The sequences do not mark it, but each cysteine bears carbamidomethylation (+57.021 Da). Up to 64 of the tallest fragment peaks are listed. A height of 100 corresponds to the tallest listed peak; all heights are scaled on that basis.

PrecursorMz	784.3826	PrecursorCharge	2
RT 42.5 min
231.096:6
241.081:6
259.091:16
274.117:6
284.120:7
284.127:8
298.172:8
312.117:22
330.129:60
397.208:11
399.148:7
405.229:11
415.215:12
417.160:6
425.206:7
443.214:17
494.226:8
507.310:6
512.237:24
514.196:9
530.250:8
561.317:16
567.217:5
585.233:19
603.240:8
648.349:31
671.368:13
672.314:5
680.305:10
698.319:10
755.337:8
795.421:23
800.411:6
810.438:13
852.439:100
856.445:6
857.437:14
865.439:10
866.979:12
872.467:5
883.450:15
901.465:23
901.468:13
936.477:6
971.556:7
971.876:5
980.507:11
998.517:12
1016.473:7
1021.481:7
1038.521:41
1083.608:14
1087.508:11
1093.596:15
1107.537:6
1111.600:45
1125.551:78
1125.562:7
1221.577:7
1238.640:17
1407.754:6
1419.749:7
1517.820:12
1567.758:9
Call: EEAISWGFSGVMVR
How sure: firm
Could also be: none close
Elemental formula: C70H106N18O21S | Theoretical neutral mass: 1566.7501 Da | Matched intensity: 56% | Bonds covered: 9 of 13 | Protein match: NADH-quinone oxidoreductase subunit D (nuoD, Q9A6X4) | Residues: 214-227 | Species: Caulobacter vibrioides | Measured neutral mass: 1566.751 Da | Stretches of unproven order: G10-V11, M12-R14
Matched peaks: 405.23 = y(3), 561.32 = y(5), 648.35 = y(6), 795.42 = y(7), 852.44 = y(8), 1038.52 = y(9), 1125.55 = y(10), 1238.64 = y(11), 259.09 = b(2), 330.13 = b(3), 443.21 = b(4), 530.25 = b(5), 1021.48 = y(9)-NH3, 1107.54 = y(10)-H2O, 241.08 = b(2)-H2O, 312.12 = b(3)-H2O, 425.21 = b(4)-H2O, 512.24 = b(5)-H2O, 698.32 = b(6)-H2O, 755.34 = b(7)-H2O, 231.10 = a(2), 415.22 = a(4), 1567.76 = parent, 274.12 = internal SW

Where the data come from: The biological material was derived from Caulobacter vibrioides NA1000. Sample details: strain: NA1000; material: whole cells. Protein digestion was performed with trypsin. Note that the instrument was timsTOF Pro.